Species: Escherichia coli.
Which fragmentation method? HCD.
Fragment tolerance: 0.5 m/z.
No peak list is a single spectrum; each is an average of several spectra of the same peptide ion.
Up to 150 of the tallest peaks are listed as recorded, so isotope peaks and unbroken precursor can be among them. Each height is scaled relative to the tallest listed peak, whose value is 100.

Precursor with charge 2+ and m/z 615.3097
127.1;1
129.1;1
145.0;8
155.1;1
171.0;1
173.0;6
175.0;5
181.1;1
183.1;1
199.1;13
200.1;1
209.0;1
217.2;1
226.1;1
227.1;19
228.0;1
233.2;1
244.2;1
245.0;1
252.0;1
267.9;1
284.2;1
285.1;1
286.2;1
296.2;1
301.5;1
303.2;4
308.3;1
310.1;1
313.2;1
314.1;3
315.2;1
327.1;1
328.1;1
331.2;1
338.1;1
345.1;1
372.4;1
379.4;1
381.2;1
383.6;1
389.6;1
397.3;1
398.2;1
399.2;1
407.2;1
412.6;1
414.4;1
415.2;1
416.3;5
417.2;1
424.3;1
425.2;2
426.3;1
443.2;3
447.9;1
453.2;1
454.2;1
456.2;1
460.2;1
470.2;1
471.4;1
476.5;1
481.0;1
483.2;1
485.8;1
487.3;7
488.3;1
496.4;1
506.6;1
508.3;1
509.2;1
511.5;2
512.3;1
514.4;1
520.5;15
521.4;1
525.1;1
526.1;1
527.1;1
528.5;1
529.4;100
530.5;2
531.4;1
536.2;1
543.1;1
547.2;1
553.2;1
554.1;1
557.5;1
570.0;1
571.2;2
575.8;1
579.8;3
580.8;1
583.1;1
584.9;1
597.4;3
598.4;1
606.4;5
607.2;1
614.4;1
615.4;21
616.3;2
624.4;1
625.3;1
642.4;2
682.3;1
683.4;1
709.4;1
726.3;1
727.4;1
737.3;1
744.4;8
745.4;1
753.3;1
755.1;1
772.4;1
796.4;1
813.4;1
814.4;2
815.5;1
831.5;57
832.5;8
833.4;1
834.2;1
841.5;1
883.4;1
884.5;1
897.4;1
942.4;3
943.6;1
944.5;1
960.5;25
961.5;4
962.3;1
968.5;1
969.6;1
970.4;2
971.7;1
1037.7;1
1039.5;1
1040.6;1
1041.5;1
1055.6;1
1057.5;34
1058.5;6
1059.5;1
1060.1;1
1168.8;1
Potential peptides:
- ATPESEQALQR (confident)
Elemental formula: C50H84N16O20; Calculated mass: 1228.6048 Da; Backbone bonds with an ion: 9 of 10
Interpreted peaks: 145.0: a2 | 173.0: b2 | 175.0: y1 | 303.2: y2 | 416.3: y3 | 417.2: y3 M+1 | 487.3: y4 | 488.3: y4 M+1 | 520.5: y9-H2O^2 | 529.4: y9^2 | 579.8: y10^2 | 606.4: p-H2O^2 | 744.4: y6 | 745.4: y6 M+1 | 831.5: y7 | 832.5: y7 M+1 | 942.4: y8-H2O | 943.6: y8-H2O M+1 | 960.5: y8 | 961.5: y8 M+1 | 1057.5: y9 | 1058.5: y9 M+1